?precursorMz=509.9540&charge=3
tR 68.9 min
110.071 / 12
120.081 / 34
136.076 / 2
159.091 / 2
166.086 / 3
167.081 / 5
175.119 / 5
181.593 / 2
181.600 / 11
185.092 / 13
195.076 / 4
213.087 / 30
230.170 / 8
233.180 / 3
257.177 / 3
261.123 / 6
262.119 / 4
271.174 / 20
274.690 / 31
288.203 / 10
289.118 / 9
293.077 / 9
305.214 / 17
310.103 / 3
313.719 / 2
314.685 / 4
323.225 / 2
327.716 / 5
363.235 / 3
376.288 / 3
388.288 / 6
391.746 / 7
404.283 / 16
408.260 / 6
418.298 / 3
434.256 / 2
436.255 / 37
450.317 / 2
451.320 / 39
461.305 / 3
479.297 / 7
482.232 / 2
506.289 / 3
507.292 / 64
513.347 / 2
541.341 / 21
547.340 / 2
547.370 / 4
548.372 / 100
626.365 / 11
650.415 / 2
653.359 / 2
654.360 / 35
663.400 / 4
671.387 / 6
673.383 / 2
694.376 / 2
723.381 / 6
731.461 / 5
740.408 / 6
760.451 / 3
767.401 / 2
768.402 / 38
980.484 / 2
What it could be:
1. (+304.21)-MAFNPDPK(+304.21): 99%
Mods: a TMTpro tag on the N-terminus and a TMTpro tag on K8
Precursor error: -0.7 ppm
Species: Mus musculus
Measured neutral mass: 1526.840 Da
Termini: one end was not made by the enzyme
Residues the ladder does not order: none
Explained peaks: 548.37 [y2] | 507.29 [b2] | 451.32 [y1] | 768.40 [b4] | 436.26 [b1] | 654.36 [b3] | 120.08 [imm. F] | 274.69 [y2²⁺] | 213.09 [int. PD] | 305.21 [cleaved tag] | 185.09 [int. PD-CO] | 626.37 [a3] | 479.30 [a2] | 408.26 [a1] | 740.41 [a4] | 663.40 [y3] | 262.12 [int. FN] | 760.45 [y4] | 980.48 [b6]

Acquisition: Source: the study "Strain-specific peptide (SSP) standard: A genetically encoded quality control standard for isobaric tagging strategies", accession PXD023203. The sample comes from Mus musculus. Protease: trypsin. The instrument in this experiment was Orbitrap Eclipse; ions were fragmented by HCD.